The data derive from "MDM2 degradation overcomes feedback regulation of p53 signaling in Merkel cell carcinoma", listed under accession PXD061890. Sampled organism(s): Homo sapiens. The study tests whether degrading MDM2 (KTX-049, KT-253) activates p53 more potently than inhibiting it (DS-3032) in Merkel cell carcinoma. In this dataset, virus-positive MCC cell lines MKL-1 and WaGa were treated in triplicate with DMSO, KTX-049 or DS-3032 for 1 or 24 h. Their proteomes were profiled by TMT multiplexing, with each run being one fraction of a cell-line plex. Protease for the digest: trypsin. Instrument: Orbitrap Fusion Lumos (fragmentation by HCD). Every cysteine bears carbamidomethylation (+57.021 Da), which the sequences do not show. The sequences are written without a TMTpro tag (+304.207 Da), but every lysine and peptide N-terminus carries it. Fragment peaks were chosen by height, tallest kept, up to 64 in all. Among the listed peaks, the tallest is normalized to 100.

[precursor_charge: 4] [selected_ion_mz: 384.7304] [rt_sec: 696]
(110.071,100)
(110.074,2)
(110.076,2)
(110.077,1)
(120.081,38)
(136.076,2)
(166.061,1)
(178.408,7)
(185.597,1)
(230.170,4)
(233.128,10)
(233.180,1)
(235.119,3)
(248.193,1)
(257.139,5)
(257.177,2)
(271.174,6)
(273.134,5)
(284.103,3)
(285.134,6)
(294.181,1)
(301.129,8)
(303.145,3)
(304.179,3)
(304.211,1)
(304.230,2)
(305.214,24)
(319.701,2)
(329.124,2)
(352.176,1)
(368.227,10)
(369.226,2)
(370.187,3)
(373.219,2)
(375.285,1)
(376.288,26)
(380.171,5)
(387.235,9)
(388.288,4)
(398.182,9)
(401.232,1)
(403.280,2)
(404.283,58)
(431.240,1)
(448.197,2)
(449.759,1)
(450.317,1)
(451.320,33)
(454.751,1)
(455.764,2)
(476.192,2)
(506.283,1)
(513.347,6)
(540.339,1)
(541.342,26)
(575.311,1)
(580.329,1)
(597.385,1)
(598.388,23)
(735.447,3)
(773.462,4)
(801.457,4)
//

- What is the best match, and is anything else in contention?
  VHPYHFK
Estimated confidence: 0.99

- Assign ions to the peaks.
  110.071 H immonium, 404.283 b1, 120.081 F immonium, 451.320 y1, 541.342 b2, 376.288 a1, 305.214 whole tag, 598.388 y2, 368.227 y3²⁺, 398.182 HPY internal, 301.129 YH internal, 271.174 b2²⁺, 513.347 a2, 285.134 HF internal, 257.139 HF-CO internal, 273.134 YH-CO internal, 801.457 b4, 773.462 a4, 235.119 HP internal, 735.447 y3, 136.076 Y immonium, 319.701 b3²⁺, 448.197 YHF internal, 401.232 b4²⁺, 449.759 y4²⁺

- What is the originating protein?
  Zinc finger protein Rlf (RLF, Q13129), residues 978 to 984.

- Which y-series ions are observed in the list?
  y1, y2, y3 and y4.

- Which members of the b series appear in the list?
  b1, b2, b3 and b4.

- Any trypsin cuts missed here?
  Zero missed sites.